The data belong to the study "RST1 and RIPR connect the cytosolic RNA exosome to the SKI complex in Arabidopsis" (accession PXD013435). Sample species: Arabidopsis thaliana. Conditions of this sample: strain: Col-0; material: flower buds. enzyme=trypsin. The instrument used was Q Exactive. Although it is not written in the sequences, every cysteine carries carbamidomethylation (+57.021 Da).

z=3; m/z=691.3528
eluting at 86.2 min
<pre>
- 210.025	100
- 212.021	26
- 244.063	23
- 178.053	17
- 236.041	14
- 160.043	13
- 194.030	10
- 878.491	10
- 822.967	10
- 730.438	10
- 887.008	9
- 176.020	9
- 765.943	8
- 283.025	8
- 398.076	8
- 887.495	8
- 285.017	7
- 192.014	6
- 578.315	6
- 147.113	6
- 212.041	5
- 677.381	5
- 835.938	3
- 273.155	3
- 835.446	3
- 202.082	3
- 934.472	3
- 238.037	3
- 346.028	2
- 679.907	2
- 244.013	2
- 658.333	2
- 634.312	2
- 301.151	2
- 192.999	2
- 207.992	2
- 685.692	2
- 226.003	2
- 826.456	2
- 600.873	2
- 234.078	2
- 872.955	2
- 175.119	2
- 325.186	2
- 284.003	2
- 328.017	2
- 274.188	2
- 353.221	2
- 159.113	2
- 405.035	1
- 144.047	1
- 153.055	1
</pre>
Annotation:
y1 147.113
y5 578.315
y6 677.381
y8 934.472
y14++ 835.446
b11++ 634.312
Best candidate: DSSIHVKELEEQVESSKK 90%
Modified residues: none
Formula: C87H146N24O34
Calculated mass: 2071.0433 Da
Error: -3.3 ppm
Bonds covered: 6 of 17
Order not fixed by the main ion series: D1-I4, H5-E10, E14-K17